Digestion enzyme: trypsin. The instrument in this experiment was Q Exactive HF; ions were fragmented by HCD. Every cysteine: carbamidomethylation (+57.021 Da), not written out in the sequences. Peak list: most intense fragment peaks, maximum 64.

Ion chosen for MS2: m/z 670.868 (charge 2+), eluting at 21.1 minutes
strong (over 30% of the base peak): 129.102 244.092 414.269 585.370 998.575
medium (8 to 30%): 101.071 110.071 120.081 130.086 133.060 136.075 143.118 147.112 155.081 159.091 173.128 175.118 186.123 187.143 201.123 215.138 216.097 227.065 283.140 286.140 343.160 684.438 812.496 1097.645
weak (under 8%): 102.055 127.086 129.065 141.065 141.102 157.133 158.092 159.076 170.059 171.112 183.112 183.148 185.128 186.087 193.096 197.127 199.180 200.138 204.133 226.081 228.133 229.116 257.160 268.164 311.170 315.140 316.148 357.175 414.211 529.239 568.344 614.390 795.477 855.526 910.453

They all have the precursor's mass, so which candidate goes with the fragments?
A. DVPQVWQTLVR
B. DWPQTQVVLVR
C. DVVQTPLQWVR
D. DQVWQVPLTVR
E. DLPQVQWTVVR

(D)
b and y ions matched: 1 for A, 1 for B, 1 for C, 9 for D and 2 for E.

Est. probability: 0.99
Fragment annotation: imm(Q) (101.071) | y1-NH3 (158.092) | imm(W) (159.091) | int TV-CO (173.128) | y1 (175.118) | int TV-H2O (183.112) | int LT-CO (187.143) | int VP (197.127) | int QV-CO (200.138) | int TV (201.123) | int LT (215.138) | a2 (216.097) | b2-H2O (226.081) | b2-NH3 (227.065) | int QV (228.133) | b2 (244.092) | y2-NH3 (257.160) | b3 (343.160) | int QVW (414.211) | b4 (529.239) | y5-NH3 (568.344) | y5 (585.370) | y6 (684.438) | y7-NH3 (795.477) | y7 (812.496) | y8 (998.575) | y9 (1097.645)